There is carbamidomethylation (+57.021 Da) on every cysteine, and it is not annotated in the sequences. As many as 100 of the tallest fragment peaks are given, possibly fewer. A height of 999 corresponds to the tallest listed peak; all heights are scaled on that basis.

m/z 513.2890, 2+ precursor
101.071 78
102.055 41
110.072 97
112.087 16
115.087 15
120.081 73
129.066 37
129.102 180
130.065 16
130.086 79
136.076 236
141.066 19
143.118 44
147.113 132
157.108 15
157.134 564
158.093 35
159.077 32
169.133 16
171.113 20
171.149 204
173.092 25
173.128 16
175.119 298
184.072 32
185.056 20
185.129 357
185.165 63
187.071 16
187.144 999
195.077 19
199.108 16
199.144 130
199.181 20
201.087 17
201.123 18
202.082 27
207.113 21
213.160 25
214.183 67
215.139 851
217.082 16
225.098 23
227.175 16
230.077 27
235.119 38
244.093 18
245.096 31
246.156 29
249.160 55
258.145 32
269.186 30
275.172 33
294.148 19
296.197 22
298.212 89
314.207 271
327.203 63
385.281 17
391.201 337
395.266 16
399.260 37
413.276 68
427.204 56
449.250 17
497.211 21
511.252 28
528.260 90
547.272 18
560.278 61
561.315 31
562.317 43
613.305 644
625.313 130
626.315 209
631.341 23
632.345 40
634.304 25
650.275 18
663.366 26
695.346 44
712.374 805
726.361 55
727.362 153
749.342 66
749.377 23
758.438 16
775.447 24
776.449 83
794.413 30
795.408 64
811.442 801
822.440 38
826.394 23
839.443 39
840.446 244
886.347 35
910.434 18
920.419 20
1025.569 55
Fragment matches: 175.119 y1, 427.204 y3, 613.305 y5, 712.374 y6, 811.442 y7, 215.139 b2, 314.207 b3, 413.276 b4, 157.108 y1-H2O, 158.093 y1-NH3, 497.211 y4-NH3, 695.346 y6-NH3, 794.413 y7-NH3, 296.197 b3-H2O, 395.266 b4-H2O, 187.144 a2, 385.281 a4, 1025.569 prec, 171.149 int(VV-CO), 185.165 int(LV-CO), 199.144 int(VV), 213.160 int(LV), 225.098 int(SH), 298.212 int(VVV), 110.072 imm(H), 112.087 imm(R-NH3)
Best hit: TLVVVSHDR (almost certain, 99%)
Calculated mass: 1024.5665 Da | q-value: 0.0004 | Order not fixed by the main ion series: T1-L2, V5-S6, H7-D8

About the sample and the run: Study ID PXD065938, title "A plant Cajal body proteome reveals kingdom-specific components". The sample was obtained from Nicotiana benthamiana. The study isolates plant Cajal bodies from Nicotiana benthamiana leaves by fluorescence-activated nuclei and particle sorting of coilin-GFP-labelled particles and profiles them by label-free proteomics against nuclear input and negative-control samples. TurboID proximity labelling with Cajal body proteins as baits, against free TurboID, complements the isolated proteome. The deposited runs are search-engine peak list partitions, each pooling spectra from all samples of one experiment. Experimental condition: material: leaf; extract: streptavidin-enriched biotinylated proteins; treatment: biotin labelling; method: Q Exactive HF, top7; pooled peak list. Peptides were produced with trypsin as the protease. Fragment m/z values are singly charged equivalents where a charge could be assigned, and as recorded otherwise.